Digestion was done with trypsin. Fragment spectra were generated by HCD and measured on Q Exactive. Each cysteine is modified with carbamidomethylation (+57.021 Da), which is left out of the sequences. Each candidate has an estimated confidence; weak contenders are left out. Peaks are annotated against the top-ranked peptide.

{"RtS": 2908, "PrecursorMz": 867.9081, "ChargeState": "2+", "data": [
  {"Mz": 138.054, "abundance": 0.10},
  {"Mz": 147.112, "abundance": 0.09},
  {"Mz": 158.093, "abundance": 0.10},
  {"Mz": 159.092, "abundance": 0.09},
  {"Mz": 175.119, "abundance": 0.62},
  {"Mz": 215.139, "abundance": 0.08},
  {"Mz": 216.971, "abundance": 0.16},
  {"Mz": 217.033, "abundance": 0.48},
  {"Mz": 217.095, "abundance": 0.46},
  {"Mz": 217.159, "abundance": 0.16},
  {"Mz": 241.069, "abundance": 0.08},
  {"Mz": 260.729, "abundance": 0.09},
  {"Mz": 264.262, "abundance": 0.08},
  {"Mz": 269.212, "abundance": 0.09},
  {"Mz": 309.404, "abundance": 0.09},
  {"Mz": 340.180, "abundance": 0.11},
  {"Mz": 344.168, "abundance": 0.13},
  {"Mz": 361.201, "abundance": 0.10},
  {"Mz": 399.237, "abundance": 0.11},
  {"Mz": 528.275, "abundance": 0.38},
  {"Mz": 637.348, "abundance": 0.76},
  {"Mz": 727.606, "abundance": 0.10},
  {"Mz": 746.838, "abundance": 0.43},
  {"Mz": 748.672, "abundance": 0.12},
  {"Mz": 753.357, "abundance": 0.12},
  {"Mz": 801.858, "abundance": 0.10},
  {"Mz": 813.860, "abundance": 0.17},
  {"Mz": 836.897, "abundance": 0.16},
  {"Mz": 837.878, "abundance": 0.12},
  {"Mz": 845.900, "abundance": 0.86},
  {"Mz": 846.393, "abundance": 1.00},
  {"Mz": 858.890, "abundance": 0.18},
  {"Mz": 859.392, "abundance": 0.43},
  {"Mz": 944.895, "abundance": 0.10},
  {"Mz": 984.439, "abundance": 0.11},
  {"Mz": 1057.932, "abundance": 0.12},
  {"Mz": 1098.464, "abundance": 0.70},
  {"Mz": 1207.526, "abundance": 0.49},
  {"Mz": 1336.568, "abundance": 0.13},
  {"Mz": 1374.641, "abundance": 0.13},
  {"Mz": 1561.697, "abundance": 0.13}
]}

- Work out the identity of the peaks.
  175.119 = y1 +R | 361.201 = y2 +W | 637.348 = y4 +YL | 1207.526 = y9 | 1336.568 = y10 +E | 746.838 = y11(2+) +R | 399.237 = b3 +IER | 528.275 = b4 +E | 1098.464 = b9 | 1374.641 = b11 +YL | 158.093 = y1-NH3 | 344.168 = y2-NH3 | 215.139 = a2 | 858.890 = precursor-H2O(2+) | 859.392 = precursor-NH3(2+) | 159.092 = immonium W

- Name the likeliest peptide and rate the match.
  IEREPEDNDYLWR [confident, 99%]

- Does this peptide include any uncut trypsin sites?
  1, C-terminal to R3.

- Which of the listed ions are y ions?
  y1, y2, y4, y9, y10 and y11.

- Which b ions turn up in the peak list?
  b3, b4, b9 and b11.

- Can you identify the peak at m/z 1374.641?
  At m/z 1374.641: b11, corresponding to the first 11 residues (IEREPEDNDYL), charge 1+.